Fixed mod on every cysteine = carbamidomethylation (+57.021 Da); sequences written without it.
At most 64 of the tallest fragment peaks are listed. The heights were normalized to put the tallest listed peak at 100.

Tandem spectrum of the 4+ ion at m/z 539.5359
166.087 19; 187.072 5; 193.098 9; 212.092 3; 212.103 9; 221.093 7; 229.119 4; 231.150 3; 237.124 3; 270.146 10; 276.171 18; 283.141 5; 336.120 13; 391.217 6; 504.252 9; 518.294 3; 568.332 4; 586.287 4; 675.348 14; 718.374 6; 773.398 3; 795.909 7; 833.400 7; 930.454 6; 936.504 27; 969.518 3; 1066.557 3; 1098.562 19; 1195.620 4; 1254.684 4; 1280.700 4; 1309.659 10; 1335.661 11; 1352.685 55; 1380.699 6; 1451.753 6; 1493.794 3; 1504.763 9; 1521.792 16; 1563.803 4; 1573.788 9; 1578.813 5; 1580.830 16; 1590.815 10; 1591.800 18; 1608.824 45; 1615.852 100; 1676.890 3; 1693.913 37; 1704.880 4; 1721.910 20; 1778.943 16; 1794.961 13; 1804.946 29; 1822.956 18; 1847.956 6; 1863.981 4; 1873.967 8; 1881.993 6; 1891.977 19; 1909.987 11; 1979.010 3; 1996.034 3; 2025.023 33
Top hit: ASRPRPVGDQRATESITSNL - highly likely
Molecular formula: C88H151N31O32; Precursor mass error: +0.2 ppm; Explained intensity: 42%; Bonds covered: 8 of 19; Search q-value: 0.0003; Protein: Nicalin (nra-2, A5JYX8); Protein's organism: Caenorhabditis elegans; Neutral mass: 2154.114 Da
What each peak is: 1608.824 = b15, 1693.913 = a16, 1804.946 = b17-18, 936.504 = b9, 1721.910 = b16, 1891.977 = b18-18, 1591.800 = b15-17, 1822.956 = b17, 1521.792 = b14, 1580.830 = a15, 675.348 = b19^3, 1794.961 = a17, 1909.987 = b18, 1590.815 = b15-18, 1504.763 = b14-17, 795.909 = b15-18^2, 1881.993 = a18, 568.332 = b5, 229.119 = y2-17, 1704.880 = b16-17, 1493.794 = a14

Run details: Species sampled: Caenorhabditis elegans. Conditions of this sample: strain: syp-4::ha(ie29); gfp::cosa-1(meIs8); genotype: HA-tagged SYP-4, GFP-tagged COSA-1; material: meiotic nuclei from germline; time: young adult (48 hours after L1); medium: peptone-enriched nematode growth medium with E. coli OP50; treatment: bait: anti-HA antibody (SYP-4::HA); extract: anti-HA immunoprecipitation, in-gel digestion. Cleavage enzyme: chymotrypsin.